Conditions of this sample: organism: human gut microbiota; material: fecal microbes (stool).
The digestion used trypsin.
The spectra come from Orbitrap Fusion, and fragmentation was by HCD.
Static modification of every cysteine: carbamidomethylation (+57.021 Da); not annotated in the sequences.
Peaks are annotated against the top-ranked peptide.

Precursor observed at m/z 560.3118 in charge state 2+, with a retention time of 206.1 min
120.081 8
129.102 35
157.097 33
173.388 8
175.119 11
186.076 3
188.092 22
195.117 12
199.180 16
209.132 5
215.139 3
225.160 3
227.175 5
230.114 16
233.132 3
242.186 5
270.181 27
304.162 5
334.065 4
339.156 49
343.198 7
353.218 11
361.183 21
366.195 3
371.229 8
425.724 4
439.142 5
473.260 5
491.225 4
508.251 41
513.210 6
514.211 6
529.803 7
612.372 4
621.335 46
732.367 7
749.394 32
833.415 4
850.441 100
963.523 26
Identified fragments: Imm-F = 120.081, a1 = 129.102, b1 = 157.097, y1 = 175.119, int. IT = 215.139, int. TQ = 230.114, a2 = 242.186, b2 = 270.181, y2 = 304.162, int. ITQ = 343.198, b3-H2O = 353.218, y3 = 361.183, y6-H2O 2+ = 366.195, b3 = 371.229, y7 2+ = 425.724, y8-H2O 2+ = 473.260, y4-NH3 = 491.225, y4 = 508.251, b5 = 612.372, y5 = 621.335, y6-NH3 = 732.367, y6 = 749.394, y7-NH3 = 833.415, y7 = 850.441, y8 = 963.523
Ranked matches:
1. (+43.01)-LITQLFGER	0.80
2. (+43.01)-LLTQLFGER	0.10
These differ only by I and L, which have the same mass.